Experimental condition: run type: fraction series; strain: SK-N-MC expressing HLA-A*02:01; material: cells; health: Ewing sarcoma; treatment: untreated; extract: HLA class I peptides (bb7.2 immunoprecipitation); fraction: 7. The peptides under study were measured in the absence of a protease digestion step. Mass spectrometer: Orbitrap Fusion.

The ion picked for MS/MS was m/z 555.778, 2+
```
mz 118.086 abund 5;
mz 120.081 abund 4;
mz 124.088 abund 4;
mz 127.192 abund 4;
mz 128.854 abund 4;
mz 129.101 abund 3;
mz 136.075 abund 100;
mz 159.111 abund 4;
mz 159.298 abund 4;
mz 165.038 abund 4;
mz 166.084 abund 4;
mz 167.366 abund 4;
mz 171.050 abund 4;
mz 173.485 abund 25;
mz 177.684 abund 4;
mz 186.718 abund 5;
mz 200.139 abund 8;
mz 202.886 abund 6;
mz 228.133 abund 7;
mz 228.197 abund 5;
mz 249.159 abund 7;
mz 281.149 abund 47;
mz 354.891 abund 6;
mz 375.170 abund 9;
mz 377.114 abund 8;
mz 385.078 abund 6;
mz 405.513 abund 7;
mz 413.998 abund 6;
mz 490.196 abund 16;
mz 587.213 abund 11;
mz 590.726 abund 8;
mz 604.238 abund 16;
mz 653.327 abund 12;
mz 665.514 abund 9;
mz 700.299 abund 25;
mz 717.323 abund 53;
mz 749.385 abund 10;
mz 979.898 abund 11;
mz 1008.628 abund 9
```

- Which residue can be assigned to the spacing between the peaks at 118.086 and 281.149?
  The observed gap, 163.063, agrees with the residue mass of tyrosine (Y), 163.063.

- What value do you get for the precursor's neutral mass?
  1109.541 Da; that is (m/z − 1.00728) times 2.

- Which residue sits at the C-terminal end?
  It is valine (V).

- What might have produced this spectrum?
  NIM(ox)DNLLYV
Estimated confidence: 99%

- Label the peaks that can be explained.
  118.09: y1 +V, 281.15: y2 +Y, 228.13: b2 +NI, 375.17: b3 +M(ox), 490.20: b4 +D, 604.24: b5 +N, 717.32: b6 +L, 587.21: b5-NH3, 653.33: b6-CH4SO, 700.30: b6-NH3, 200.14: a2, 377.11: int M(ox)DN, 136.08: Imm-Y

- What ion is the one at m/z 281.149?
  At m/z 281.149: y2, corresponding to the last 2 residues (YV), charge 1+.

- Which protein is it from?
  Fibrocystin (PKHD1, P08F94), residues 3537 to 3545.

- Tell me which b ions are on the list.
  b2, b3, b4, b5 and b6.

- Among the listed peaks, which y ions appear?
  y1 and y2.